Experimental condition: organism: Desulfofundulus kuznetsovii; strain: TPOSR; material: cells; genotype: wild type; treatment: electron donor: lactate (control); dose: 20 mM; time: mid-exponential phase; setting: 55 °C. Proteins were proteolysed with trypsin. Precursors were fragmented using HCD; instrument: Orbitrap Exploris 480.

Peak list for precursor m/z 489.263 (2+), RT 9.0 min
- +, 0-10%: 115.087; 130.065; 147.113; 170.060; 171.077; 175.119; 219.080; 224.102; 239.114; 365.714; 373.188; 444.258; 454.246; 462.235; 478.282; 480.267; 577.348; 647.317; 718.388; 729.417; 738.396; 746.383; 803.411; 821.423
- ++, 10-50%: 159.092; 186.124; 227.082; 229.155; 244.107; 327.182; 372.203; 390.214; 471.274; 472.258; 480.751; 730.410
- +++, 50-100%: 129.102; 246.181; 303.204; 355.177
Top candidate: RDEVFVGR [probable, 85%]
Elemental formula: C42H68N14O13; Bond coverage: 6 of 7; Measured neutral mass: 976.511 Da; Peptide ends: one end was not made by the enzyme
Identified fragments: 175.119 -> y1 +R, 478.282 -> y4 +FVG, 577.348 -> y5 +V, 821.423 -> y7 +DE, 647.317 -> b5, 746.383 -> b6 +V, 803.411 -> b7 +G, 373.188 -> a3, 718.388 -> a6, 480.751 -> precursor-NH3++